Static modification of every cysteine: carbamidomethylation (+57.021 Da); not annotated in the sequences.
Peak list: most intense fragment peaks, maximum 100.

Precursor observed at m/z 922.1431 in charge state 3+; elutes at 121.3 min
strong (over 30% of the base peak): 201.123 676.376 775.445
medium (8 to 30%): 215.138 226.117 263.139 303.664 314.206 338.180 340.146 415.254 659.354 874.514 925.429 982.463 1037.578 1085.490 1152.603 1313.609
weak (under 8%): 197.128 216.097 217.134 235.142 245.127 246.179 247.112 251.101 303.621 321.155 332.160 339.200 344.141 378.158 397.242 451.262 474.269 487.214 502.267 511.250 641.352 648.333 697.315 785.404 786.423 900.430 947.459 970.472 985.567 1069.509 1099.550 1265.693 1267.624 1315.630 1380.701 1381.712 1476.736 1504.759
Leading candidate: TVLTPFSGPPTSQADLDYVVPQIYR (secure)
PTMs: none; Calculated monoisotopic mass: 2763.4119 Da; Share of listed intensity explained: 68%; Bond coverage: 12 of 24; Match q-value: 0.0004; Organism: Homo sapiens; Observed mass: 2763.407 Da; Order not fixed by the main ion series: T1-V2, P5-A14, P21-Q22, Y24-R25
Identified fragments:
- 197.128: internal VP
- 201.123: b2
- 215.138: internal LT
- 216.097: internal SQ
- 217.134: internal PF-28
- 226.117: internal PQ
- 235.142: internal YV-28
- 245.127: internal PF
- 263.139: internal YV
- 314.206: b3
- 321.155: y2-17
- 332.160: internal PFS
- 338.180: y2
- 339.200: internal PQI
- 397.242: b4-18
- 415.254: b4
- 451.262: y3
- 502.267: internal PQIY
- 511.250: internal PPTSQ
- 659.354: y5-17
- 676.376: y5
- 775.445: y6
- 874.514: y7
- 1037.578: y8
- 1152.603: y9
- 1265.693: y10
- 1380.701: y11
- 1381.712: y11 isotope

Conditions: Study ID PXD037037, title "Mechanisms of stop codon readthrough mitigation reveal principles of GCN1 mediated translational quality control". Species listed for the study: Caenorhabditis elegans and Homo sapiens. Enzymatic digestion was performed using trypsin. Instrument: Q Exactive HF (fragmentation by HCD).